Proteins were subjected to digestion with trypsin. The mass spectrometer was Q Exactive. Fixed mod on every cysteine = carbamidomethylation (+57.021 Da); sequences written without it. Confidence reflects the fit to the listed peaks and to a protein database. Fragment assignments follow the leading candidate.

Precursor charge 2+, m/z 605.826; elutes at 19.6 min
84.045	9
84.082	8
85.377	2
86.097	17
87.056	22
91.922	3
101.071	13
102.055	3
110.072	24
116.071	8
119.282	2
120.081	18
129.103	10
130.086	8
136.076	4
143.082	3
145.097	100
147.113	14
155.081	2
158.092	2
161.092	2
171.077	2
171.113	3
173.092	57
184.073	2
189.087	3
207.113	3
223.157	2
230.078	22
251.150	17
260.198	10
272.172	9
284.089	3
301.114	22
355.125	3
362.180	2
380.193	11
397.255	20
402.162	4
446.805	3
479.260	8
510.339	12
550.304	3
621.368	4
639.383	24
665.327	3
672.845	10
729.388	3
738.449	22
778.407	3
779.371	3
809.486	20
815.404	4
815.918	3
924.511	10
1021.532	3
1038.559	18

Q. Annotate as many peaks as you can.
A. {"y1": 147.11, "y2": 260.20, "y3": 397.26, "y4": 510.34, "y5": 639.38, "y6": 738.45, "y7": 809.49, "y8": 924.51, "y9": 1038.56, "b2": 173.09, "b4": 402.16, "y1-H2O": 129.10, "y1-NH3": 130.09, "y5-H2O": 621.37, "y9-NH3": 1021.53, "b2-H2O": 155.08, "a2": 145.10, "internal AV": 171.11, "internal LH-CO": 223.16, "internal ND": 230.08, "internal LH": 251.15, "internal AND": 301.11, "internal ELH-H2O": 362.18, "internal ELH": 380.19, "internal VELH": 479.26, "immonium E-H2O": 84.05, "immonium K-NH3": 84.08, "immonium L/I": 86.10, "immonium N": 87.06, "immonium E": 102.06, "immonium H": 110.07}

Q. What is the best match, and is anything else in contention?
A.
* TANDAVELHIK 0.99

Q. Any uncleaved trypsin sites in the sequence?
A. Zero missed sites.

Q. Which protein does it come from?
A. Prostaglandin F2 receptor negative regulator (Ptgfrn, Q9WV91), residues 97 to 107.

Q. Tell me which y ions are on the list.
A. y1, y2, y3, y4, y5, y6, y7, y8 and y9.